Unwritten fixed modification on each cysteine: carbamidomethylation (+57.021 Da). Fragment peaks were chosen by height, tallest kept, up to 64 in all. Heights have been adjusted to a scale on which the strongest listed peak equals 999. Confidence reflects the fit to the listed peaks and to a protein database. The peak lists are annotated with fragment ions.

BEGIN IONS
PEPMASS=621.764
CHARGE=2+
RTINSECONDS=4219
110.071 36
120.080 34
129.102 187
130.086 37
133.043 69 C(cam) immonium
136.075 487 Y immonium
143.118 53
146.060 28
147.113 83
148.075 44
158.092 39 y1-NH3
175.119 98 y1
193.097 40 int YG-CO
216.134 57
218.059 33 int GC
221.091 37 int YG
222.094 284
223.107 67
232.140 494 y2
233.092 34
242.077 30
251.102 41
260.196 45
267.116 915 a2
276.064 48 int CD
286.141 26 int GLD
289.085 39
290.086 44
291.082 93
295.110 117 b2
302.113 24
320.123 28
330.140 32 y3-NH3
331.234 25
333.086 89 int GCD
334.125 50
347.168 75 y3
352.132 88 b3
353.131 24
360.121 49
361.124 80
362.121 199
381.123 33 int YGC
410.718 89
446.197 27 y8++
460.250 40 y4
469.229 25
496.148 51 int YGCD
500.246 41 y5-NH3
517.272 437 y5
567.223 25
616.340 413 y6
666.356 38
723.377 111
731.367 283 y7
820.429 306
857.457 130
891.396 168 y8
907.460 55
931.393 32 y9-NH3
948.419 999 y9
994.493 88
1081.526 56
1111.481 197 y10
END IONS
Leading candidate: MYGCDVGLDGR (high)
Mods: only the fixed ones
Molecular formula: C50H79N15O18S2
Calculated mass: 1241.5169 Da
Matched intensity: 67%
Backbone bonds with an ion: 10 of 10
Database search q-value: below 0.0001

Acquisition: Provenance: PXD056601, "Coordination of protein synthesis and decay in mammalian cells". Sample species: Mus musculus. Proteolytic enzyme: trypsin. Instrument: Orbitrap Exploris 480; fragmentation: HCD.